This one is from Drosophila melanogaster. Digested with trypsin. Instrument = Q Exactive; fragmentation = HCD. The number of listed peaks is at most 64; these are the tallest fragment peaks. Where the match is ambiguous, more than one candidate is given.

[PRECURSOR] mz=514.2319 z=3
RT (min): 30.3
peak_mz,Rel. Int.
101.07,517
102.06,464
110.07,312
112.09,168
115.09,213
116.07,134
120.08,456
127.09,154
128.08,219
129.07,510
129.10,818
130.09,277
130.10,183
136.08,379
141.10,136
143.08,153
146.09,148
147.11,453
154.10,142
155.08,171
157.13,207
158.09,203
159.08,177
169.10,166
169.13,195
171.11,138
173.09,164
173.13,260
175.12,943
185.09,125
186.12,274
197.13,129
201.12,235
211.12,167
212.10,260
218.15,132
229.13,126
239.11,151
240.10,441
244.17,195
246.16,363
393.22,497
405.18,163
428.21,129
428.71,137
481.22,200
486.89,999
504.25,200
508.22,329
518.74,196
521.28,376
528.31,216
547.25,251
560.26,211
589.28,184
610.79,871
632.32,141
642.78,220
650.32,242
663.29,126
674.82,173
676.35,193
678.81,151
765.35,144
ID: QQTM[Oxidation]RDDEQFAR
Reliability: very strong, 99%
Modifications: oxidation on M4; Mass error: +0.2 ppm; Share of listed intensity explained: 41%; Bond coverage: 8 of 11; Precursor neutral mass: 1539.674 Da
Fragment assignments: a(1) = 101.07, immonium E = 102.06, immonium R-NH3 = 112.09, immonium F = 120.08, y(1)-NH3 = 158.09, y(1) = 175.12, a(2) = 229.13, b(2)-H2O = 239.11, b(2)-NH3 = 240.10, y(2) = 246.16, y(3) = 393.22, y(4)-NH3 = 504.25, p-H2O+++ = 508.22, y(8)++ = 518.74, y(4) = 521.28, y(10)-CH4SO++ = 610.79, y(5)-H2O = 632.32, y(10)++ = 642.78, y(5) = 650.32, y(6) = 765.35